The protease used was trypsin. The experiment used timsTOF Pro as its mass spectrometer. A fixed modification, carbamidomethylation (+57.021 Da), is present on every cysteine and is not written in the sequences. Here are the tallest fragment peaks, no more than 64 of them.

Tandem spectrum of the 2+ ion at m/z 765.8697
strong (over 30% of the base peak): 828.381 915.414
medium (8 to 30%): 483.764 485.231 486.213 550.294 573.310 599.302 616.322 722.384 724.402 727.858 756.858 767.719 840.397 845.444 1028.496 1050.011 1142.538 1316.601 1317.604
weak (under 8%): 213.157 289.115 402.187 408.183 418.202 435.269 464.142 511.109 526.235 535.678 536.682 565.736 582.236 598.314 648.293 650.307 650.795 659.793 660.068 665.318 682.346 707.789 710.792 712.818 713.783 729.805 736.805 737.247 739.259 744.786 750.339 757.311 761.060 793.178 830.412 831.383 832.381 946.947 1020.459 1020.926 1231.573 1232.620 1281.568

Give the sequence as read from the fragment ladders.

The precursor appears at m/z 765.8697 with charge 2+; its neutral mass is 1529.725 Da.

y ions: C-terminus first, starting mass water plus a proton (19.018):
y 435.269: +416.251 = a gap, left open
y 550.294: +115.025 = D
y 665.318: +115.024 = tentatively D
y 828.381: +163.063 = Y
y 915.414: +87.033 = S
y 1028.496: +113.082 = L/I
y 1142.538: +114.042 = N
y 1316.601: +174.063 = tentatively S + S
Step from the final y ion to the whole peptide (MH+): 214.13 = possibly L/I + T (order not shown)

Together the steps give <gap 214.13><gap 174.063>NLSY<gap 115.024>D<gap 416.251>, with each open stretch written as its mass. Leu and Ile weigh the same, so both are written L.

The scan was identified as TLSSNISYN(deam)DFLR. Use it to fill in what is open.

214.13 = TL (calculated 214.132)
174.063 = SS (calculated 174.064)
115.024 = N(deam) (calculated 115.027)
416.251 = FLR (calculated 416.254)
Calculated mass 1529.736 Da; observed 1529.725 Da.

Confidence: confident
Peaks accounted for: y7 at 915.414; y6 at 828.381; y8 at 1028.496; b6 at 616.322; y9 at 1142.538; parent-H2O++ at 756.858; b6-NH3 at 599.302; b5-H2O at 485.231; y4 at 550.294; b5-NH3 at 486.213; y11 at 1316.601; y5 at 665.318; y3 at 435.269; b6-H2O at 598.314; y5-NH3 at 648.293